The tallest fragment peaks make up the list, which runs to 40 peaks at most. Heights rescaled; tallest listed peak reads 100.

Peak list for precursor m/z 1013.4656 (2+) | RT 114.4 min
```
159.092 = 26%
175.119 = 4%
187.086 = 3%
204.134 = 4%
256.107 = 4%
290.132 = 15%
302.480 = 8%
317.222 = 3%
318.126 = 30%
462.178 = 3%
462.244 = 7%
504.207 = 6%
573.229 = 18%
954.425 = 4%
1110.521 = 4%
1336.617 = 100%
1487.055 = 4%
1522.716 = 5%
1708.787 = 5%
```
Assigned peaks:
175.119 y1
462.244 y3
954.425 y7
1110.521 y9
1336.617 y11
1522.716 y13
1708.787 y14
318.126 b2
504.207 b3
573.229 b4-H2O
290.132 a2
159.092 imm. W
Putative peptide: MWWSVPEGVTEFDTWR
Estimated confidence: very likely, 90%
Close rivals: -
Modified residues: none
Molecular formula: C95H128N22O26S
Calculated monoisotopic mass: 2024.9091 Da
Backbone bonds with an ion: 7 of 15

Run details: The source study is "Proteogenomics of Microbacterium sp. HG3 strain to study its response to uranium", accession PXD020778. Sample organism: Microbacterium sp. Recorded for this sample: strain: HG3. Proteins were proteolysed with trypsin. Measurements were performed with Q Exactive HF as the instrument.